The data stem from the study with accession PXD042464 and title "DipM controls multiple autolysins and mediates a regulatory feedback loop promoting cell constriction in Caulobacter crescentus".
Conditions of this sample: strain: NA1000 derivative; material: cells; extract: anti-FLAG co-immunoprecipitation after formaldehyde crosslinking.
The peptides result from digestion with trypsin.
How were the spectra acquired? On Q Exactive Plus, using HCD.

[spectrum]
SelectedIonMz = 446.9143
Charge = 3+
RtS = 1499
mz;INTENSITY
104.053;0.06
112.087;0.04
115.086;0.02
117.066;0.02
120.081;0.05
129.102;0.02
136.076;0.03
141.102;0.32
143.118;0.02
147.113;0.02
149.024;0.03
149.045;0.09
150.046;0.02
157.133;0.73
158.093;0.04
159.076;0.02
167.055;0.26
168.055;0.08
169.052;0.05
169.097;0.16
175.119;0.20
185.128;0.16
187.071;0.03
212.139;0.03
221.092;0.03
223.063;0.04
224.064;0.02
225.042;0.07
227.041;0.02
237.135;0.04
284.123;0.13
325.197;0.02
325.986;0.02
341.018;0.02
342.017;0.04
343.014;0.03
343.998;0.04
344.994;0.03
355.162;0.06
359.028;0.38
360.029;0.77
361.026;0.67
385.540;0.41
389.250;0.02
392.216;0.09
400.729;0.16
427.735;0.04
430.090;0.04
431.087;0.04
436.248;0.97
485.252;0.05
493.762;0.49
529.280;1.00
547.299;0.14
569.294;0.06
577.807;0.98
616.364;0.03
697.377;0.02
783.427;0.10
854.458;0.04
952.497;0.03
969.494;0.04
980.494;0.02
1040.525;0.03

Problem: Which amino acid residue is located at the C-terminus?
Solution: It is arginine (R).

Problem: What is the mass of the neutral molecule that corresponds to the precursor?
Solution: Using (m/z − 1.00728) × 3, the mass is 1337.721 Da.

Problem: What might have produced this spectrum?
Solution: ALPADAPRPGAFR
Chance of being right: 99%

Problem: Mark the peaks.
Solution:
m/z 529.28: y10++
m/z 577.81: y11++
m/z 436.25: y8++
m/z 157.13: a2
m/z 493.76: y9++
m/z 385.54: y11+++
m/z 141.10: internal PA-CO
m/z 175.12: y1
m/z 185.13: b2
m/z 169.10: internal PA
m/z 400.73: y7++
m/z 547.30: y5
m/z 284.12: internal PAD
m/z 783.43: y7-NH3
m/z 392.22: y7-NH3++
m/z 569.29: y11-NH3++
m/z 355.16: internal PADA
m/z 120.08: Imm-F
m/z 485.25: y9-NH3++
m/z 854.46: y8-NH3
m/z 427.74: y8-NH3++
m/z 112.09: Imm-R-NH3
m/z 158.09: y1-NH3
m/z 969.49: y9-NH3
m/z 187.07: internal AD
m/z 1040.53: y10-NH3
m/z 159.08: internal AD-CO
m/z 325.20: internal APR